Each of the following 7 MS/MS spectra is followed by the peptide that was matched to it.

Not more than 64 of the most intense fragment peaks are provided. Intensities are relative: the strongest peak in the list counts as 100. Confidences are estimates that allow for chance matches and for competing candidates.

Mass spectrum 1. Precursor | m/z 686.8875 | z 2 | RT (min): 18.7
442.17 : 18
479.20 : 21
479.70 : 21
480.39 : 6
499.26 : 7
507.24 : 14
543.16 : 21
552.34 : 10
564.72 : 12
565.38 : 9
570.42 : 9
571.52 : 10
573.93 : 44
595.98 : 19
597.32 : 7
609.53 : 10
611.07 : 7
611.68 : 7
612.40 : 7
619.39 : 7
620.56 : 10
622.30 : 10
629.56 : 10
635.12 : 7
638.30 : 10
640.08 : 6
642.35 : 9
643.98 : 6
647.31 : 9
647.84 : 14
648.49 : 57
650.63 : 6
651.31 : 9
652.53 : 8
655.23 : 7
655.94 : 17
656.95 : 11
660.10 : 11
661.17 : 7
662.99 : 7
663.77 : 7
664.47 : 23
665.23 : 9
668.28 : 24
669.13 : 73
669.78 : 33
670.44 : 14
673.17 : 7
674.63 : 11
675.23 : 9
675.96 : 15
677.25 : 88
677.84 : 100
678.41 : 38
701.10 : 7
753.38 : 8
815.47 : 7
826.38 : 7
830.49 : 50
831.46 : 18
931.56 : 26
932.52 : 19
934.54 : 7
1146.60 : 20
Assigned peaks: 830.49 y8, 931.56 y9 +T, 1146.60 y11 +SK, 573.93 y11^2+, 638.30 y12^2+ +E, 442.17 b4, 543.16 b5 +T, 753.38 b7 +PL, 570.42 b11^2+, 622.30 b6-H2O, 826.38 a8, 677.84 prec-H2O^2+, 831.46 y8 isotope, 932.52 y9 isotope
Leading candidate: PESKTPLTATLSK (99%)

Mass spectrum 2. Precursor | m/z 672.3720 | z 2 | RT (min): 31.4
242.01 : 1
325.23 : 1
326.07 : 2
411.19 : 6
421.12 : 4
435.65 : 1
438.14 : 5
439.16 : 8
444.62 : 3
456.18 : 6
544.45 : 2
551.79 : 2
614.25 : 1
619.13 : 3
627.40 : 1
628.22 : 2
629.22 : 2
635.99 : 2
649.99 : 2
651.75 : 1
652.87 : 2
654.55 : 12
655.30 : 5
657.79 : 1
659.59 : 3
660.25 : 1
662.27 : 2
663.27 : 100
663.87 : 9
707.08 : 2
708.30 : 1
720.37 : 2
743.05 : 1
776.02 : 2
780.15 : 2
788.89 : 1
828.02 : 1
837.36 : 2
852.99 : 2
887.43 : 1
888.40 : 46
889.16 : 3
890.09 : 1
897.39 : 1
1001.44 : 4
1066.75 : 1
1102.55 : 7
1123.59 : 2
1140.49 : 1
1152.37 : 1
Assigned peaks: 619.13 y6, 720.37 y7 +T, 888.40 y9 +PA, 444.62 y9^2+, 1001.44 y10 +L, 1102.55 y11 +T, 456.18 b4, 326.07 b3-NH3, 438.14 b4-H2O, 439.16 b4-NH3, 663.27 prec-H2O^2+
Leading candidate: QLTLPATQCLAGK (99%)

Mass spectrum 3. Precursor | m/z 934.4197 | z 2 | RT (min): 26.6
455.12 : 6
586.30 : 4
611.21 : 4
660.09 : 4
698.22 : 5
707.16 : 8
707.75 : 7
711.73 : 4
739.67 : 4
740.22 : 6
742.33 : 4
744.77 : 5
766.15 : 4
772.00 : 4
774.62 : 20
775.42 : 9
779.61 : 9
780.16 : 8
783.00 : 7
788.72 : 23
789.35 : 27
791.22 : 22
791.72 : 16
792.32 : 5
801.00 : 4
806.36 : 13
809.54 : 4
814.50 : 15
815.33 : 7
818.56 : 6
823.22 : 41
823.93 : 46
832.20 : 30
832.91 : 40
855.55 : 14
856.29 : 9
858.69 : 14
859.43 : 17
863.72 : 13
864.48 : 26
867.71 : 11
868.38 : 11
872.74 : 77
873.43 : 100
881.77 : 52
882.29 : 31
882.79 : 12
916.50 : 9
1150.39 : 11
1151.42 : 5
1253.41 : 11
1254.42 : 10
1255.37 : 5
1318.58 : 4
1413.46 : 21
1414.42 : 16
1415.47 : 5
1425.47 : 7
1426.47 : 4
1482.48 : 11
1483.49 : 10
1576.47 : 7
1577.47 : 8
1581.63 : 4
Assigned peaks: 455.12 y4, 1425.47 y13, 1482.48 y14 +G, 855.55 y16^2+ +VQ, 1150.39 b11, 1253.41 b12 +C, 1413.46 b14 +GC, 832.20 b16^2+ +YS, 881.77 b17^2+ or y17-H2O^2+, 1151.42 b11 isotope, 1254.42 b12 isotope, 1414.42 b14 isotope, 1426.47 y13 isotope, 1483.49 y14 isotope
Leading candidate: SAVQGPPERDLCGCYSVS (98%)

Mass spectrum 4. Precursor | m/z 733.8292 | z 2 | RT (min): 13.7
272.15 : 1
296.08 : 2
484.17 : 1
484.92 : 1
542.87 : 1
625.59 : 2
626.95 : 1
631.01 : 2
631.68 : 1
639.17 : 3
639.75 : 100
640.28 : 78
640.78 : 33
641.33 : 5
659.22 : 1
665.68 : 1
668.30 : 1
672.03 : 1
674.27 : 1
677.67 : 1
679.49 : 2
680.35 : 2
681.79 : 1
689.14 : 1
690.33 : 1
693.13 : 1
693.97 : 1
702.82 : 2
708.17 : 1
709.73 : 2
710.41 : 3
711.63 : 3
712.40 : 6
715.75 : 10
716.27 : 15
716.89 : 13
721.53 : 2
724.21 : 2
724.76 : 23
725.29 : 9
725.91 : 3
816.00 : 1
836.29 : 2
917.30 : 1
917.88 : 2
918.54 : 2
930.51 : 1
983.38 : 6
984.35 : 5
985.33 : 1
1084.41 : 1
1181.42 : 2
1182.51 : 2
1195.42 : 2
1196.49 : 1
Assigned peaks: 983.38 y9, 1181.42 y11 +PT, 639.75 y12^2+ +P, 724.76 prec-H2O^2+
Leading candidate: STPPTPSPSCCHPR (99%)

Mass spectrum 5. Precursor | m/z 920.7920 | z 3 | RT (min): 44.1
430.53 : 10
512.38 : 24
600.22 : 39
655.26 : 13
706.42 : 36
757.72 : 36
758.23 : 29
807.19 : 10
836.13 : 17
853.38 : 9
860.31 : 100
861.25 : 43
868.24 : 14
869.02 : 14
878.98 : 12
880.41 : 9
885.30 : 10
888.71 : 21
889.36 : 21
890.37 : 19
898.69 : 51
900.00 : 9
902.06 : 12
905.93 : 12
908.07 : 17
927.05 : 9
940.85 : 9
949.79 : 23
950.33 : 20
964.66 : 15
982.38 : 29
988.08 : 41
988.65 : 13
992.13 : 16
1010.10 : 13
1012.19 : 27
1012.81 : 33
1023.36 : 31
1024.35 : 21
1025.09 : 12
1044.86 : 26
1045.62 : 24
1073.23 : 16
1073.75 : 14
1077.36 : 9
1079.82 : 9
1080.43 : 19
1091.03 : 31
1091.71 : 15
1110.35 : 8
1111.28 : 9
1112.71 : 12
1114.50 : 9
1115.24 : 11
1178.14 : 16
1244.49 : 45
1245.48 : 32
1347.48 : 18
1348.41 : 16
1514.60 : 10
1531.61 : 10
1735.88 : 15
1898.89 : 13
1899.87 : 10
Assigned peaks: 600.22 y5, 860.31 y7 +PY, 430.53 y7^2+, 1023.36 y8 +Y, 512.38 y8^2+, 706.42 y12^2+, 1514.60 y13 +C, 757.72 y13^2+, 807.19 y14^2+ +V, 888.71 y15^2+ +Y, 1010.10 y17^2+ +LE, 853.38 b8, 982.38 b9 +E, 1244.49 b11 +YV, 1347.48 b12 +C, 1531.61 b14 +PS, 868.24 b16^2+ +GF, 1898.89 b17 +Y, 949.79 b17^2+, 1080.43 b19^2+ +PY, 1178.14 b21^2+ +PV, 940.85 b17-H2O^2+, 861.25 y7 isotope, 1024.35 y8 isotope, 1245.48 b11 isotope, 1348.41 b12 isotope, 1899.87 b17 isotope
Leading candidate: LLQEGQALEYVCPSGFYPYPVQTR with an M+2 precursor (90%)

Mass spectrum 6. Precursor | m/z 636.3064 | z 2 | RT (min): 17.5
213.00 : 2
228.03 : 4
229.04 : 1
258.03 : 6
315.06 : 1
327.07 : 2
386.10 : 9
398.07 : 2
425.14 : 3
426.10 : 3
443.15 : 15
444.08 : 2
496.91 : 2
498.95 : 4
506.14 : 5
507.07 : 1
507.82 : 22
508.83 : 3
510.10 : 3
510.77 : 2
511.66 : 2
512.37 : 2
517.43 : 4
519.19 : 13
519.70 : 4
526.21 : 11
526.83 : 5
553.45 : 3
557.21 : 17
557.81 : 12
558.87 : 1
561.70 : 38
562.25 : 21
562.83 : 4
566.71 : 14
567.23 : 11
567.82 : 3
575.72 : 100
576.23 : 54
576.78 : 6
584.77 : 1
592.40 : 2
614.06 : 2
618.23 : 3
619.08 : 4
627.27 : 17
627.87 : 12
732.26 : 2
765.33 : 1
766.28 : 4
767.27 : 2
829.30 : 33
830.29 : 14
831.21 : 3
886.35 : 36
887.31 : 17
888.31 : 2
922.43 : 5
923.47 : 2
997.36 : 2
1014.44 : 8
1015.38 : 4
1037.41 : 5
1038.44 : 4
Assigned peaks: 506.14 y4, 829.30 y7 +PPE, 886.35 y8 +G, 1014.44 y9 +Q, 507.82 y9^2+, 557.21 y10^2+ +V, 258.03 b3 +SAV, 386.10 b4 +Q, 443.15 b5 +G, 766.28 b8 +PPE, 922.43 b9 +R, 1037.41 b10 +D, 519.19 b10^2+, 575.72 b11^2+ +L, 618.23 y5-NH3, 425.14 b5-H2O, 426.10 b5-NH3, 627.27 prec-H2O^2+, 444.08 b5 isotope, 507.07 y4 isotope, 767.27 b8 isotope, 830.29 y7 isotope, 887.31 y8 isotope, 923.47 b9 isotope, 1015.38 y9 isotope, 1038.44 b10 isotope
Leading candidate: SAVQGPPERDLC (99%)

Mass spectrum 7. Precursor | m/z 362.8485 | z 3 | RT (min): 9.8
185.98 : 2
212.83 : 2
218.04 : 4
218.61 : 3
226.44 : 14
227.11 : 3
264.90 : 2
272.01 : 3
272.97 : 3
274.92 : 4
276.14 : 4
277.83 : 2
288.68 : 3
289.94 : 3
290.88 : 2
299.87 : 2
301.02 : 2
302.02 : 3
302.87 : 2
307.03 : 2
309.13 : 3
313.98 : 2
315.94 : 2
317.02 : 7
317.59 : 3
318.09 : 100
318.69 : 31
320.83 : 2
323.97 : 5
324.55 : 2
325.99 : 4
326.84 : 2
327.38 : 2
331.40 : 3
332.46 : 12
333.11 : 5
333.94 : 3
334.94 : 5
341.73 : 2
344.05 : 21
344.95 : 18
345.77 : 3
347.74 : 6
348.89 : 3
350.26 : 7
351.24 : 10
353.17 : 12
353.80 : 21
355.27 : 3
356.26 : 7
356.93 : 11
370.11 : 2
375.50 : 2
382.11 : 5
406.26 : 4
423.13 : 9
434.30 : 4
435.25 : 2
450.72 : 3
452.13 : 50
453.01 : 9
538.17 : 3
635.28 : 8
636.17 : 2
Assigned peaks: 276.14 y2 +TR, 423.13 y3 +F, 538.17 y4 +D, 635.28 y5 +P, 318.09 y5^2+, 452.13 b4, 226.44 b4^2+, 332.46 b6^2+ +PD, 356.93 prec-H2O^3+, 453.01 b4 isotope, 636.17 y5 isotope
Leading candidate: KHADPDFTR (95%)

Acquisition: The specimen is from Homo sapiens. The study asks which serum proteins travel with IgA1 in circulating immune complexes in IgA nephropathy. Serum IgA1 from patients and healthy controls was purified and separated by size exclusion chromatography into three molecular forms: immune complexes, polymeric IgA1 and monomeric IgA1. Each form was proteolytically digested and its proteome profiled by LC-MS. The enzyme used for digestion was trypsin. Acquisition was done on LTQ Orbitrap Velos. Fragment tolerance: 0.5 m/z.